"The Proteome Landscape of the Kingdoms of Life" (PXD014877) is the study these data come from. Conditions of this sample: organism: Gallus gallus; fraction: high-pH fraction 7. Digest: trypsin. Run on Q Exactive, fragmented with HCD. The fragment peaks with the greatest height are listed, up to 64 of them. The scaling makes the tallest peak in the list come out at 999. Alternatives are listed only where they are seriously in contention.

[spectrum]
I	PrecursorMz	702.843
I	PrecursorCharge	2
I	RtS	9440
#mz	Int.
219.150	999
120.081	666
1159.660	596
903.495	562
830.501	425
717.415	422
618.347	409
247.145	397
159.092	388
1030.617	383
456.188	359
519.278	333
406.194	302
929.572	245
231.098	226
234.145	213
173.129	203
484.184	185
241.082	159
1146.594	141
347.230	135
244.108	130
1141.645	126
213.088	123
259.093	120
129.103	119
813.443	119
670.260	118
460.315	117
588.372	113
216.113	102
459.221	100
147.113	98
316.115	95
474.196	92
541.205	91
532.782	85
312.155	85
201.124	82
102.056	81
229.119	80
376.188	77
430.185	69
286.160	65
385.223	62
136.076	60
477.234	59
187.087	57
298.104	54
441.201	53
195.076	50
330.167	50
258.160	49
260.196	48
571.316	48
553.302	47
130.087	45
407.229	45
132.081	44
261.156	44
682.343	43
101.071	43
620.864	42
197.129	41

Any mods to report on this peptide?
Nope.

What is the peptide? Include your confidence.
EEGWWVVIGDSK
ID confidence: confident
Other contenders: none

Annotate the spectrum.
m/z 102.06: a1
m/z 129.10: y1-H2O
m/z 130.09: y1-NH3
m/z 147.11: y1
m/z 159.09: immonium W
m/z 231.10: a2
m/z 234.15: y2
m/z 241.08: b2-H2O
m/z 259.09: b2
m/z 298.10: b3-H2O
m/z 316.12: b3
m/z 385.22: int WVV
m/z 406.19: y4
m/z 430.19: int GWW
m/z 484.18: b4-H2O
m/z 519.28: y5
m/z 618.35: y6
m/z 670.26: b5-H2O
m/z 717.42: y7
m/z 903.50: y8
m/z 1146.59: y10
Probably mixed in: FVETVELQISLK (2+, m/z 703.40): b2 247.15, y2 260.20, y3 347.23, b3 376.19, y4 460.32, b4 477.23, y5 588.37, y7 830.50, y8 929.57, y9 1030.62, y10 1159.66